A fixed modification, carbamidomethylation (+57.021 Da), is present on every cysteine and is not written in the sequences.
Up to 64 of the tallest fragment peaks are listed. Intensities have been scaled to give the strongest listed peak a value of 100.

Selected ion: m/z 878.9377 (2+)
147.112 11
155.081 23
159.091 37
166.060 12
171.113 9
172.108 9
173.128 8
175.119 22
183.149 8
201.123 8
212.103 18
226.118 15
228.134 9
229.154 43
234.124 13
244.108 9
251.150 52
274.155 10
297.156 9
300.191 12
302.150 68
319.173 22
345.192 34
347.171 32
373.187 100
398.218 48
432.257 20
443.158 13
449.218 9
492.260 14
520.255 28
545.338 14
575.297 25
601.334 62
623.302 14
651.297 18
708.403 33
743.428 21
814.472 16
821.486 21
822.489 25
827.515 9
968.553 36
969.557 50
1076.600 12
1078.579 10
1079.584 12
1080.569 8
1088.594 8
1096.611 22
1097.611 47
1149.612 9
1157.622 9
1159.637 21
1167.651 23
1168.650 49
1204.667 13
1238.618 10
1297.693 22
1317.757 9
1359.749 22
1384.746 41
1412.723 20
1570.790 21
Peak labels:
ion	m/z
y1	175.119
y3	319.173
y4	432.257
y5	545.338
y6	708.403
y7	821.486
y8	968.553
y9	1097.611
y10	1168.650
y11	1297.693
y12	1412.723
y14	1570.790
b2	244.108
y3-NH3	302.150
y9-H2O	1079.584
y9-NH3	1080.569
Imm-W	159.091
Potential peptides:
  WGTDEAQ[Deamidated]FIYILGSR - 0.95
Mods: deamidation on Q7
Calculated mass: 1755.8468 Da
Mass error: +8.0 ppm
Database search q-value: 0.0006
Source protein: Annexin (ANXA6, A0A6J2E696)
Location: 192-206
Organism: Zalophus californianus

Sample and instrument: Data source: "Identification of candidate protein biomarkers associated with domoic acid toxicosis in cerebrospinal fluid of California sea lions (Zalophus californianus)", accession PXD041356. The biological material was derived from Zalophus californianus. Proteomics of cerebrospinal fluid from stranded California sea lions to find candidate biomarkers of domoic acid toxicosis. Animals were grouped as acute toxicosis (n=8), chronic toxicosis (n=19) or no toxicosis (n=13), with 40 post-mortem CSF samples analysed label-free. Experimental condition: material: cerebrospinal fluid; setting: stranded animals in rehabilitation, collected post-mortem. The proteins had been digested by trypsin. Spectra from Orbitrap Fusion Lumos.